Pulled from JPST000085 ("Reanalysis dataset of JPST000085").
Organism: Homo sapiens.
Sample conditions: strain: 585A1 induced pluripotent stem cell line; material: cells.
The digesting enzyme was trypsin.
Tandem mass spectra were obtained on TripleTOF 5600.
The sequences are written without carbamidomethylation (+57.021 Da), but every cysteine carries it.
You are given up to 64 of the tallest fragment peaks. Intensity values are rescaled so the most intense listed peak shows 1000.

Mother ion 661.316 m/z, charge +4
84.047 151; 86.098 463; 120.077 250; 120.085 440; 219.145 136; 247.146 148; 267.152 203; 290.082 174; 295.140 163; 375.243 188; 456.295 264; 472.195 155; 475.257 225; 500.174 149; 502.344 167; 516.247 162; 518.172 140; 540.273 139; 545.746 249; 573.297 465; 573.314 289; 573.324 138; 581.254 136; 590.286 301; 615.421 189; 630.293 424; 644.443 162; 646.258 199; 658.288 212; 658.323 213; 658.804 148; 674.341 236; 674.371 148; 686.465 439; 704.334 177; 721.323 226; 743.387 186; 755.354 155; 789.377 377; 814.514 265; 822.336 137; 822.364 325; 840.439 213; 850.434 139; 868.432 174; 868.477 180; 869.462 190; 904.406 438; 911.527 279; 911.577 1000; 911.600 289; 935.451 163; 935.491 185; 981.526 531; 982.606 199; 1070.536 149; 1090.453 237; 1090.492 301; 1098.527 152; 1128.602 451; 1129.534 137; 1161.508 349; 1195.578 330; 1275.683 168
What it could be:
1. CELSSSVQTDINLPYLTMDSSGPK (0.90)
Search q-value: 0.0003; Species: Homo sapiens; Order taken from the database: C1-E2, L3-L13, S20-K24
Fragment assignments: 86.098 = imm. L/I | 1195.578 = y11 | 822.364 = y8 | 590.286 = y6 | 1090.453 = b10-NH3 | 721.323 = y7 | 475.257 = y5 | 646.258 = b6-H2O | 290.082 = b2 | 935.451 = y9 | 472.195 = b4-H2O | 1098.527 = y10 | 84.047 = imm. E-H2O